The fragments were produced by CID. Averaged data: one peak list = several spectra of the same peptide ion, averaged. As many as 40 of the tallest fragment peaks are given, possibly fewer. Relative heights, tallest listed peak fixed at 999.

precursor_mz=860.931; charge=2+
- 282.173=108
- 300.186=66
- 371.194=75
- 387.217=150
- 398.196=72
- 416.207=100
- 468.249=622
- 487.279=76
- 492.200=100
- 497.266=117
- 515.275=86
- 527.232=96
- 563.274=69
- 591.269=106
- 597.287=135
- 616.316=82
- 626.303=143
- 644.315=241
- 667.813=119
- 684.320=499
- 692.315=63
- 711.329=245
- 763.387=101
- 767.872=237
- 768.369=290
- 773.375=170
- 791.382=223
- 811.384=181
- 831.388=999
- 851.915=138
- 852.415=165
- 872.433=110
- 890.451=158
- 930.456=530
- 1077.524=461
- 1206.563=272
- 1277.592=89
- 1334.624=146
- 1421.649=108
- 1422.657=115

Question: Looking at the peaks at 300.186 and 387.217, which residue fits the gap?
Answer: The gap amounts to 87.031; the matching residue is serine (S) at residue mass 87.032.

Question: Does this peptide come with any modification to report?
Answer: No, none.

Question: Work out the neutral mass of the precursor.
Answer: (m/z − 1.00728) × 2 = 1719.847 Da.

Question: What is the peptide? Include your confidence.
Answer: VSLSGAEFVFSEPHSK - very strong

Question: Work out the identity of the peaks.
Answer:
mz,ion
371.194,y3
468.249,y4
597.287,y5
684.320,y6
831.388,y7
930.456,y8
1077.524,y9
1206.563,y10
1277.592,y11
1334.624,y12
667.813,y12(2+)
1421.649,y13
711.329,y13(2+)
767.872,y14(2+)
811.384,y15(2+)
300.186,b3
387.217,b4
515.275,b6
644.315,b7
791.382,b8
890.451,b9
497.266,b6-18
626.303,b7-18
773.375,b8-18
872.433,b9-18
487.279,a6
616.316,a7
763.387,a8
851.915,precursor-18(2+)
768.369,y14(2+) 13C
852.415,precursor-18(2+) 13C
1422.657,y13 13C